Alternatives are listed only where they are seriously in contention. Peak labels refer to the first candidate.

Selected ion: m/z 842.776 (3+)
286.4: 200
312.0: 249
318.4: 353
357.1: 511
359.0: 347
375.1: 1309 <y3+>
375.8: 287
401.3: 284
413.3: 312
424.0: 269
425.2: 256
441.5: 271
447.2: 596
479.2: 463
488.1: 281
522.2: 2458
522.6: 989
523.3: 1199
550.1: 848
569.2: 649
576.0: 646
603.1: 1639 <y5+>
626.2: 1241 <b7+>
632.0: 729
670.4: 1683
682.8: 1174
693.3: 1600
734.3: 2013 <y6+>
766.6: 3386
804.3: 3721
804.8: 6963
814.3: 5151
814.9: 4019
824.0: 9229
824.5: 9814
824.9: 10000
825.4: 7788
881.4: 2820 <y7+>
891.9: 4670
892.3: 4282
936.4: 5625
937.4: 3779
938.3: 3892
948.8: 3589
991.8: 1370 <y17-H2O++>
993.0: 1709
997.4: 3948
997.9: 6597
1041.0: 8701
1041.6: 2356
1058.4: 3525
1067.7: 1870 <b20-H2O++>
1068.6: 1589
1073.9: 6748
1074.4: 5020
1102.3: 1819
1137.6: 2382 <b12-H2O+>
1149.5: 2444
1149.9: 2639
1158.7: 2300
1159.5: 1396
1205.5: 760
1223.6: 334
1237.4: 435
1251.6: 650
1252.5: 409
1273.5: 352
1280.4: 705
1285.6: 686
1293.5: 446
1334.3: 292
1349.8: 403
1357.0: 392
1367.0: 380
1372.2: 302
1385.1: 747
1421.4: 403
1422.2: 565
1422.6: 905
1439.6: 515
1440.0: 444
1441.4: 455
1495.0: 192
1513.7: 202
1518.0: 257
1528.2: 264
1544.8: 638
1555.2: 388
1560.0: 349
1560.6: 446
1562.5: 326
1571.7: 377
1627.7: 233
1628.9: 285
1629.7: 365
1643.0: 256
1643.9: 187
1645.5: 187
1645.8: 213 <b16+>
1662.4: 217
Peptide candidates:
  TGLAAIVSTVIEEFTLFMDIAER (very likely, 90%)
Mods: none; Formula: C114H184N26O36S; Bonds covered: 5 of 22; From protein: Nucleoporin NUP49/NSP49 (NUP49, Q02199); Residues: 434-456; Precursor neutral mass: 2525.306 Da; Order not shown by the fragments: T1-V7, S8-L16, D19-I20, A21-R23

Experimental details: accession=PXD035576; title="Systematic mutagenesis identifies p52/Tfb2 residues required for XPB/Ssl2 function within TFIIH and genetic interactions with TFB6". Source organism: Saccharomyces cerevisiae. The peptides result from digestion with trypsin. The mass spectrometer was Orbitrap Eclipse. Fragment tolerance: 0.5 m/z.